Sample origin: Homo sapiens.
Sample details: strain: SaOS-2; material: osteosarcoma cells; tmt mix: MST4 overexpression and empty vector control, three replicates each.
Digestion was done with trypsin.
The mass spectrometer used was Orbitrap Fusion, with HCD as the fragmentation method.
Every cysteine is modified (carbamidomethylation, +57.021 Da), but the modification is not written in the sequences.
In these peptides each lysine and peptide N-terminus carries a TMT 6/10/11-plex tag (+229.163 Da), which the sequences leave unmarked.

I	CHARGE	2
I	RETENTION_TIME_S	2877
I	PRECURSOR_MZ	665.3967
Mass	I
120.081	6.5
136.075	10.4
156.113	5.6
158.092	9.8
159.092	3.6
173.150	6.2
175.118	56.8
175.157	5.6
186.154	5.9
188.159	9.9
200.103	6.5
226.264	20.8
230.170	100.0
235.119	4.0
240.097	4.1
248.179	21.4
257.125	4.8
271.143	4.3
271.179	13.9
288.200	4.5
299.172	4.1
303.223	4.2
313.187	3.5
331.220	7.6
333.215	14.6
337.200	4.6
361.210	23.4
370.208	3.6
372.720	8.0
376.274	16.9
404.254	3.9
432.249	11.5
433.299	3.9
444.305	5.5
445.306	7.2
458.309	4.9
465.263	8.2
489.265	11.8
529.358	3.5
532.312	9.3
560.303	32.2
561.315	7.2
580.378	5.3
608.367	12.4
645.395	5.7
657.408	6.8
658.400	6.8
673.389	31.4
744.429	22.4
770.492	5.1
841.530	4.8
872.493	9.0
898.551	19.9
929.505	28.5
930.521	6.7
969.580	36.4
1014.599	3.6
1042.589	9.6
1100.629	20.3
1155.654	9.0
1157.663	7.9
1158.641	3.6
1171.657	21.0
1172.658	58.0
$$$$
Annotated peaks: {"y1": 175.118, "y2": 288.200, "y4": 458.309, "y6": 657.408, "y7": 770.492, "y8": 841.530, "y9": 898.551, "y10": 969.580, "b1": 361.210, "b2": 432.249, "b3": 489.265, "b4": 560.303, "b5": 673.389, "b6": 744.429, "b7": 872.493, "b8": 929.505, "b9": 1042.589, "b10": 1155.654, "y1-NH3": 158.092, "y2-NH3": 271.179, "a1": 333.215, "a2": 404.254, "a4": 532.312, "a5": 645.395, "a9": 1014.599, "AQ internal": 200.103, "AQG internal": 257.125, "QGL internal": 299.172, "IAQ internal": 313.187, "IAQG internal": 370.208, "tag ion": 230.170}
Interpretation: MAGAIAQGLIR (confidence 0.99)
Explained intensity: 61%
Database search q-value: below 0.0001
Protein match: Pyrroline-5-carboxylate reductase 3 (PYCR3, Q53H96)
Position in protein: 19-29
Protein's organism: Homo sapiens
Measured neutral mass: 1328.779 Da
Order taken from the database: none